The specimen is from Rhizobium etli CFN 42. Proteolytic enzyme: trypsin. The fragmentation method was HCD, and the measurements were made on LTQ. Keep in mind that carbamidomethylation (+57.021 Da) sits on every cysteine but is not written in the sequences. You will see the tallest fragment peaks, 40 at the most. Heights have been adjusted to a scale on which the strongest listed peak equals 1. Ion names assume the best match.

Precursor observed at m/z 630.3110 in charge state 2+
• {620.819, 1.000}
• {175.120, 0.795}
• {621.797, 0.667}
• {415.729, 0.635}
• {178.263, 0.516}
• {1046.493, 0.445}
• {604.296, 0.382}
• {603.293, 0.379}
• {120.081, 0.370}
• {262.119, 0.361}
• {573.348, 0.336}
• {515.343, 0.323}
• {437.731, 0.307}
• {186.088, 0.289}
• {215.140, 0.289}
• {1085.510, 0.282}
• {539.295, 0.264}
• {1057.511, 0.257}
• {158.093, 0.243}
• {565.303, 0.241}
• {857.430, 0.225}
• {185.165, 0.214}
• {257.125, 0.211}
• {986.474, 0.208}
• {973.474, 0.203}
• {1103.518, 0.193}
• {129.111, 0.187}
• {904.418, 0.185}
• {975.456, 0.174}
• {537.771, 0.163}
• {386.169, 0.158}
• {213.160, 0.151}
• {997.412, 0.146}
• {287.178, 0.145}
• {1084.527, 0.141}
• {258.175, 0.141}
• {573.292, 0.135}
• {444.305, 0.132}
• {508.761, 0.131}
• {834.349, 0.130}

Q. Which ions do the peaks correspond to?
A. a2 = 158.093, y1 = 175.120, b2 = 186.088, b3 = 257.125, b4 = 386.169, y6 2+ = 437.731, y3 = 444.305, y8 2+ = 537.771, y9 2+ = 573.292, y4 = 573.348, prec-NH3 2+ = 621.797, y6-NH3 = 857.430, y7-NH3 = 986.474, y8-NH3 = 1057.511, b9 = 1085.510

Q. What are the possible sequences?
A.
1. NAAEWDELRR, 99%

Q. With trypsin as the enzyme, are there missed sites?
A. The chain stayed uncut after R9, which makes 1.